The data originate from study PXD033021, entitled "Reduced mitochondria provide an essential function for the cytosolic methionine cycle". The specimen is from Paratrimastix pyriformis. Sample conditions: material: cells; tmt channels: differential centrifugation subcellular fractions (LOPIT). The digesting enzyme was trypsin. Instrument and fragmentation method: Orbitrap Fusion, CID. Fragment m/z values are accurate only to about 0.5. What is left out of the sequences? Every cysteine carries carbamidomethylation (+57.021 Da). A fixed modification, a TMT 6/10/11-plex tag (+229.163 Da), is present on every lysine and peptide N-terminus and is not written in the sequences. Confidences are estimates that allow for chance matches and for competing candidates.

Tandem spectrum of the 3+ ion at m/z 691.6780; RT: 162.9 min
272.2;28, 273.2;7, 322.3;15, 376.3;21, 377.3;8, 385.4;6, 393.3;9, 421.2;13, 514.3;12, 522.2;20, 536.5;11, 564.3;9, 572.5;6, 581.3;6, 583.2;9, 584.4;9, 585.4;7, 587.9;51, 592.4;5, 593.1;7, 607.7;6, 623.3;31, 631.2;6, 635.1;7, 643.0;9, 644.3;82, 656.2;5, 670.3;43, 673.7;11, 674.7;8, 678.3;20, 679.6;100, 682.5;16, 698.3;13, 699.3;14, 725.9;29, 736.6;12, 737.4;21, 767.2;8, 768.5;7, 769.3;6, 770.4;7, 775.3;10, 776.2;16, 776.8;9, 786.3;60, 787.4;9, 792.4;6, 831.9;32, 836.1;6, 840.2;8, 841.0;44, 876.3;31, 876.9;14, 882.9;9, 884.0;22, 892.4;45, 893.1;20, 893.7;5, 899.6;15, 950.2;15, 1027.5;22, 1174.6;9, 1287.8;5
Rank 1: DYVAYADFLYTEAFR
Certainty: 99%
Mods: only the fixed ones; Formula: C96[13C]4H138N19[15N]O28; Matched intensity: 51%; Bond coverage: 10 of 14; Residues the ladder does not order: D1-A4, Y5-A6
Marked peaks: 644.3 b9++; 786.3 y6; 587.9 b8++; 841.0 b12++; 831.9 b12-H2O++; 623.3 y5; 876.3 b13++; 725.9 b10++; 1027.5 b7; 376.3 y3-NH3; 522.2 y4; 678.3 b4; 776.2 b11++; 322.3 y2; 899.6 y7; 950.2 b14++; 698.3 y11++; 514.3 b7++; 393.3 y3; 787.4 y6 13C; 1174.6 b8; 572.5 y9-H2O++; 581.3 y9++; 1287.8 b9